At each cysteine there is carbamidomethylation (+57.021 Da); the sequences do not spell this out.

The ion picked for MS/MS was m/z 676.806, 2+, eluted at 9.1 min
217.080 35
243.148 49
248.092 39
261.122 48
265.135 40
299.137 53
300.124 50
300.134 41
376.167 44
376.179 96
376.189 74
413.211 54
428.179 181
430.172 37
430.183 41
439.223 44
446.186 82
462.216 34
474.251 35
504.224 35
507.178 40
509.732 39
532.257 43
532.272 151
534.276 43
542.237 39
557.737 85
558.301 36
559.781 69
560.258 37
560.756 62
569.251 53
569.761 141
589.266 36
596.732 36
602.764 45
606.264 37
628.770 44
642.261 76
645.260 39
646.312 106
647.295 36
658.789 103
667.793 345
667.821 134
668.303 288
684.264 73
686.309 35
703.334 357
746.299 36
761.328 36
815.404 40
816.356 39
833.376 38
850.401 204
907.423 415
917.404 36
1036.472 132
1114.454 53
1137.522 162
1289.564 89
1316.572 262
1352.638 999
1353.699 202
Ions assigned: 376.179 y3 +NDK, 532.272 y5 +GV, 646.312 y6 +N, 703.334 y7 +G, 850.401 y8 +F, 907.423 y9 +G, 1036.472 y10 +E, 1137.522 y11 +T, 569.251 y11^2, 446.186 b4, 686.309 y7-NH3, 833.376 y8-NH3, 509.732 y10-H2O^2, 560.258 y11-H2O^2, 560.756 y11-NH3^2, 299.137 b3-H2O, 428.179 b4-H2O, 667.793 p-H2O^2, 668.303 p-NH3^2
Shortlist:
#1 NTTEGFGNGVNDK, very strong
Modified residues: none | Chemical formula: C55H85N17O23 | Source protein: Vacuolar fusion protein CCZ1 (CCZ1, P38273) | Organism: Saccharomyces cerevisiae | Observed mass: 1351.597 Da | Order not fixed by the main ion series: N1-T2, G9-V10, N11-K13

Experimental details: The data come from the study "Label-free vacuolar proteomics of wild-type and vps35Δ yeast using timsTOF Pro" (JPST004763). The sample was taken from Saccharomyces cerevisiae. The peptides result from digestion with trypsin. Acquisition instrument: timsTOF Pro.